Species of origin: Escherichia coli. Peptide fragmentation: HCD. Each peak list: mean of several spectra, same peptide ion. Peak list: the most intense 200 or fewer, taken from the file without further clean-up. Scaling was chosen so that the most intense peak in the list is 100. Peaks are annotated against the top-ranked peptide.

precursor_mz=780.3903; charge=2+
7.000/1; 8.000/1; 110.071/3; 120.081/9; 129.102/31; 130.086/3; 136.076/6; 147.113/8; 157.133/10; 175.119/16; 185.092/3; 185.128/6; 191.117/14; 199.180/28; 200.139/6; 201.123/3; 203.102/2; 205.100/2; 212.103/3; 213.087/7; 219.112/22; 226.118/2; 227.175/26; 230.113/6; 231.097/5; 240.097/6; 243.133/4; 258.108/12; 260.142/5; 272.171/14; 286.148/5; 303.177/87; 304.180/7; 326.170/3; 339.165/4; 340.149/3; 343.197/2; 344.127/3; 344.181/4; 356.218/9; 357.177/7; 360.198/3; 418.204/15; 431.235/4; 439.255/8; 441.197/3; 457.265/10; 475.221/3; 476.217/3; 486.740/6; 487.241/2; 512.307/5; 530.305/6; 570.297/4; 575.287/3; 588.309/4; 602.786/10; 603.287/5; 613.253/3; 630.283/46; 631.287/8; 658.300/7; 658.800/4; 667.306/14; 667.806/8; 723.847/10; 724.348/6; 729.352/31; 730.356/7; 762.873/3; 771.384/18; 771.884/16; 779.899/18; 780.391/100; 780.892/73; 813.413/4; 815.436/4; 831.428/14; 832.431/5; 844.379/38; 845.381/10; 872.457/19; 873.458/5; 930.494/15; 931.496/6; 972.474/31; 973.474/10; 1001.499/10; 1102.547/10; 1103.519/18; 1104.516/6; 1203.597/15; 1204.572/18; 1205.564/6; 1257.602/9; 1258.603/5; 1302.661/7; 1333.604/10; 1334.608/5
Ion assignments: {"175.119": "y1", "185.092": "internal-PD-CO", "199.180": "a2", "203.102": "internal-ET-CO", "213.087": "internal-PD", "227.175": "b2", "231.097": "internal-ET", "243.133": "internal-LE", "260.142": "internal-MK", "286.148": "y2-NH3", "303.177": "y2", "304.180": "y2+i", "326.170": "internal-LET-H2O", "343.197": "internal-KDV", "344.181": "internal-LET", "356.218": "b3", "418.204": "y3", "439.255": "b4-H2O", "457.265": "b4", "475.221": "internal-LETM", "476.217": "internal-TMKD", "486.740": "y8²⁺", "487.241": "y8²⁺+i", "570.297": "b5-H2O", "588.309": "b5", "602.786": "y10²⁺", "603.287": "y10²⁺+i", "613.253": "y5-NH3", "630.283": "y5", "631.287": "y5+i", "658.300": "y11-H2O²⁺", "658.800": "y11-H2O²⁺+i", "667.306": "y11²⁺", "667.806": "y11²⁺+i", "723.847": "y12²⁺", "724.348": "y12²⁺+i", "729.352": "y6", "730.356": "y6+i", "771.384": "parent-H2O²⁺", "771.884": "parent-H2O²⁺+i", "780.391": "parent²⁺", "780.892": "parent²⁺+i", "813.413": "b7-H2O", "831.428": "b7", "832.431": "b7+i", "844.379": "y7", "845.381": "y7+i", "930.494": "b8", "931.496": "b8+i", "972.474": "y8", "973.474": "y8+i", "1103.519": "y9", "1104.516": "y9+i", "1204.572": "y10", "1205.564": "y10+i", "1257.602": "b11", "1258.603": "b11+i", "1333.604": "y11", "1334.608": "y11+i"}
Candidate sequences: {"LLETMKDVPDDQR": 0.99}
Theoretical neutral mass: 1558.7661 Da | Protein match: dITP/XTP pyrophosphatase (rdgB, P52061) | Position in protein: 102-114 | Species: Escherichia coli | Residues the ladder does not order: P9-D10